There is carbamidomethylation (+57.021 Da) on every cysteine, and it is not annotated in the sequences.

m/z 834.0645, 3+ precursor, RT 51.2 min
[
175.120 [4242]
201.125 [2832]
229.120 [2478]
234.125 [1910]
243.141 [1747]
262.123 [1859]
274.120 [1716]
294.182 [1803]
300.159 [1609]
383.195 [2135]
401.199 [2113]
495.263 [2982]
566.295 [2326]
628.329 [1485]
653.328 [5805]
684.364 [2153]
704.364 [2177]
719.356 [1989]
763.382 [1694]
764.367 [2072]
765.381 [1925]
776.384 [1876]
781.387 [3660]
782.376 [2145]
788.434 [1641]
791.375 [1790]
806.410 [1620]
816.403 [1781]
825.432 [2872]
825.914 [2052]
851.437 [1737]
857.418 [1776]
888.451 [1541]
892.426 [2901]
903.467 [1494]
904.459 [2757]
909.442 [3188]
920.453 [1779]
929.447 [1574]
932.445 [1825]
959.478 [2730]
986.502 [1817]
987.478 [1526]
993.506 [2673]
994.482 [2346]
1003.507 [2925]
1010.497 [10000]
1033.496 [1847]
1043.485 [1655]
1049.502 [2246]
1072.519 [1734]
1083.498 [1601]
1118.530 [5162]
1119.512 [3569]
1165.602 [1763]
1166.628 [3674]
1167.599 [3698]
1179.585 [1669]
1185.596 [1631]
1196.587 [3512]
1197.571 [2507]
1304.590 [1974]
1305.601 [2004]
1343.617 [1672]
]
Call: NFNKDGDLVDWWTQQSASNFK
Match probability: 0.99
Other contenders: none found
Elemental formula: C112H158N30O36; Error: +10.5 ppm; Intensity explained: 35%; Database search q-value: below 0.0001; From protein: Neprilysin (MME, P08473); Protein positions: 596-616; Organism: Homo sapiens; Neutral mass: 2499.172 Da; Order taken from the database: N1-F2, N3-D10, S18-N19, F20-K21
Interpreted peaks: y2 at 294.182 | y4 at 495.263 | y5 at 566.295 | y6 at 653.328 | y7 at 781.387 | y8 at 909.442 | y9 at 1010.497 | y10 at 1196.587 | b2 at 262.123 | b10 at 1118.530 | b11 at 1304.590 | y7-H2O at 763.382 | y7-NH3 at 764.367 | y8-NH3 at 892.426 | y16-H2O^2 at 932.445 | a2 at 234.125 | b11+i at 1305.601

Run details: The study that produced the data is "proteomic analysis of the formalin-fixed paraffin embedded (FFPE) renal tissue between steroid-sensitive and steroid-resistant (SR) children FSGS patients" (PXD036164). Species: Homo sapiens. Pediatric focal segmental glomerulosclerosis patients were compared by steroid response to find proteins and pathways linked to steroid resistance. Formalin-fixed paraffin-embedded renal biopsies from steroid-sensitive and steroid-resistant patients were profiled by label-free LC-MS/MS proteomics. The protease used was trypsin. Mass spectrometer Q Exactive HF, fragmentation HCD.